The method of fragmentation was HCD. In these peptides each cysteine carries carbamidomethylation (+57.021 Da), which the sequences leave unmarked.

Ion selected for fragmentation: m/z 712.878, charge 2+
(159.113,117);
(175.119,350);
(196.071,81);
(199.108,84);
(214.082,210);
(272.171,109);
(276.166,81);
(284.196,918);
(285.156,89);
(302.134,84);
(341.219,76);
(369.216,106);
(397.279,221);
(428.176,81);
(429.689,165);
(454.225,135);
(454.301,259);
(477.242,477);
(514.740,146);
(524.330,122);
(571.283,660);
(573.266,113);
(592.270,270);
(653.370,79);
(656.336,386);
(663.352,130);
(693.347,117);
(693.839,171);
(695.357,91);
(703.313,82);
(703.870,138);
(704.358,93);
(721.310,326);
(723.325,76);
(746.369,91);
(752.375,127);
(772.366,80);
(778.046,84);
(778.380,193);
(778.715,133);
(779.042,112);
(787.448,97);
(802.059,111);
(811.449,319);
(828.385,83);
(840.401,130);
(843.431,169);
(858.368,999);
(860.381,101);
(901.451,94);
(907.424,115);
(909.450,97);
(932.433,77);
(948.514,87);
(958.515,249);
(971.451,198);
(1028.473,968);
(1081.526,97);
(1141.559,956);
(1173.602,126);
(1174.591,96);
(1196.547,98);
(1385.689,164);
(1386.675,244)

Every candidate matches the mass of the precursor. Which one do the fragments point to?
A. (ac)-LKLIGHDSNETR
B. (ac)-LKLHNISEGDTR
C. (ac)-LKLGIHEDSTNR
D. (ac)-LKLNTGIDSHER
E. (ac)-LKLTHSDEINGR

C, that is, (ac)-LKLGIHEDSTNR. Counting the matched b and y ions gives 11 for A, 8 for B, 15 for C, 7 for D and 7 for E.

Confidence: 0.90
Next best: LK(ac)LGIHEDSTNR - 0.05
Matched peaks for the leading candidate: 175.119 is y1 | 284.196 is b2 | 397.279 is b3 | 429.689 is y7++ | 454.301 is b4 | 477.242 is y4 | 514.740 is y9++ | 571.283 is y10++ | 592.270 is y5 | 703.870 is p-H2O++ | 704.358 is p-NH3++ | 721.310 is y6 | 858.368 is y7 | 948.514 is b8 | 971.451 is y8 | 1028.473 is y9 | 1141.559 is y10
Another precursor seems to contribute: GSSVDAPPRPCHTTPDSQFGTEHVLR, 4+, precursor 712.84. Ions: 524.330 is y4 | 653.370 is y5 | 958.515 is y8 | 1173.602 is y10